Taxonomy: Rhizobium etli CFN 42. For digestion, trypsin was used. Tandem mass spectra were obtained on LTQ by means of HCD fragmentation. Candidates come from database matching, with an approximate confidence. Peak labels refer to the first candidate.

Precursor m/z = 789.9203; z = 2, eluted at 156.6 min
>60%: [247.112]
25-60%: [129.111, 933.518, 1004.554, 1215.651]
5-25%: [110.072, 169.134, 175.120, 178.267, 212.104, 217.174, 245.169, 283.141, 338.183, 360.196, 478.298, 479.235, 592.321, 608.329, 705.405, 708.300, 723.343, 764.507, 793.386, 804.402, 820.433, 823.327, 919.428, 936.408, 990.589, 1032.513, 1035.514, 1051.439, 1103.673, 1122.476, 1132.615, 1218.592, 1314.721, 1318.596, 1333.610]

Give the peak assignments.
immonium H 110.07
y2 247.11
b4 479.24
b5 592.32
b11-18^2+ 608.33
b6 705.41
b7 820.43
b8 933.52
b9 1004.55
b10 1132.62
b11-18 1215.65
b12-18 1314.72

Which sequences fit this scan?
NNIHIIDLAQTVPM, high, 99%